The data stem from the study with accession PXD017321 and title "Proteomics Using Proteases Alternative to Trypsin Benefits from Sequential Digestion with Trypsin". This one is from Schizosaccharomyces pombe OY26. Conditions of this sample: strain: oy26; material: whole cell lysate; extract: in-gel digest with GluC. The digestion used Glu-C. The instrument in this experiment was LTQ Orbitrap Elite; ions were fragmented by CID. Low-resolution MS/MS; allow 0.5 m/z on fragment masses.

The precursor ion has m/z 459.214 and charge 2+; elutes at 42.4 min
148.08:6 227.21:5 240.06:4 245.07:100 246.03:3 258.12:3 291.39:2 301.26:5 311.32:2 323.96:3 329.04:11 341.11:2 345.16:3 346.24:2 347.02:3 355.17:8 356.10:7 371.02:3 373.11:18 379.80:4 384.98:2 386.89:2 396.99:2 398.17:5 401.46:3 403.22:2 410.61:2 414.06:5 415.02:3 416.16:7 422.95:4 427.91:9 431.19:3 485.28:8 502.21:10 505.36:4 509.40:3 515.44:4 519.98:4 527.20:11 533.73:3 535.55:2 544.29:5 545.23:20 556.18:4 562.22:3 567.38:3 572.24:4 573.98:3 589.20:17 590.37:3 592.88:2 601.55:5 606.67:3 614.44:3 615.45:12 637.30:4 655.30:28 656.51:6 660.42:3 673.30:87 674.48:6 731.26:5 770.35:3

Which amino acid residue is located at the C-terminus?
Glutamate, E.

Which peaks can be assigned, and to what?
y1 +E: 148.08
y2 +P: 245.07
y3 +Q: 373.11
y4 +E: 502.21
y5 +S: 589.20
y7 +AA: 731.26
b3 +VSA: 258.12
b4 +A: 329.04
b5 +S: 416.16
b6 +E: 545.23
b7 +Q: 673.30
b8 +P: 770.35
y3-H2O: 355.17
b3-H2O: 240.06
b5-H2O: 398.17
b6-H2O: 527.20
b7-H2O: 655.30
y5 iso1: 590.37
b7 iso1: 674.48

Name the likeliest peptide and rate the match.
VSAASEQPE (almost certain, 99%)

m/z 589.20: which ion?
m/z 589.20 is y5: the last 5 residues (SEQPE), charge 1+.